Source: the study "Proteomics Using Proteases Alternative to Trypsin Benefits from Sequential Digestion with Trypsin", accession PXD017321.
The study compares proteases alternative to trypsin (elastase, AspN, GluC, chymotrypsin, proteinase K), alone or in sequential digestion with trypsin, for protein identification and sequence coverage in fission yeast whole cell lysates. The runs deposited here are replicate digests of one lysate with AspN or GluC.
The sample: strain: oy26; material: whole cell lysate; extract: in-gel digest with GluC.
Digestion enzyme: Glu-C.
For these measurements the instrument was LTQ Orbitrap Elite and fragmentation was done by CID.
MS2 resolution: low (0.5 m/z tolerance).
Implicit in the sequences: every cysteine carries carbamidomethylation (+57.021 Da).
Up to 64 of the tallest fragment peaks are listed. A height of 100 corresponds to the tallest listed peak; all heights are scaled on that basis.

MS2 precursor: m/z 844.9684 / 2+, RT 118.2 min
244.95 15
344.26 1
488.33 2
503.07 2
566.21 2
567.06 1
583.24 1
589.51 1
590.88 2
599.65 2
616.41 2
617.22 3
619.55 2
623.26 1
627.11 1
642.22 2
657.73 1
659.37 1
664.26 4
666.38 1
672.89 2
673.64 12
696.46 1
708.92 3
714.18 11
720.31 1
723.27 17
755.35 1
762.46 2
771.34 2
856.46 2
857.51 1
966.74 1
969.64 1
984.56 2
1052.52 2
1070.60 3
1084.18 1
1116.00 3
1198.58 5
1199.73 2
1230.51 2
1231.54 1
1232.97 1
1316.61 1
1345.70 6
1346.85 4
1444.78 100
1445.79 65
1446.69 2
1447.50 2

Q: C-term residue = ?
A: That is glutamate (E).

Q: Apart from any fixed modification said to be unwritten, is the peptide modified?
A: No.

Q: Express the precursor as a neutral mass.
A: A neutral mass of 1687.922 Da follows from (m/z − 1.00728) × 2.

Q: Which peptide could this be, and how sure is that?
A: LTPLSALCLTKFVPE (confidence 0.99)

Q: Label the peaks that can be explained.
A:
244.95  y2
673.64  b12++
714.18  b13-H2O++ or b13-NH3++
720.31  y6
723.27  b13++
856.46  b8
857.51  b8 M+1
1070.60  b10
1198.58  b11
1199.73  b11 M+1
1345.70  b12
1346.85  b12 M+1
1444.78  b13
1445.79  b13 M+1

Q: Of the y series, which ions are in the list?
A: y2 and y6.

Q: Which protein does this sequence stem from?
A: Putative aldehyde dehydrogenase-like protein C9E9.09c (SPAC9E9.09c, O14293), residues 198 to 212.

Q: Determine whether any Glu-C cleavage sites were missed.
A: The peptide contains none.

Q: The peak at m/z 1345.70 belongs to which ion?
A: Identity of m/z 1345.70: b12 - the first 12 residues (LTPLSALCLTKF), charge 1+.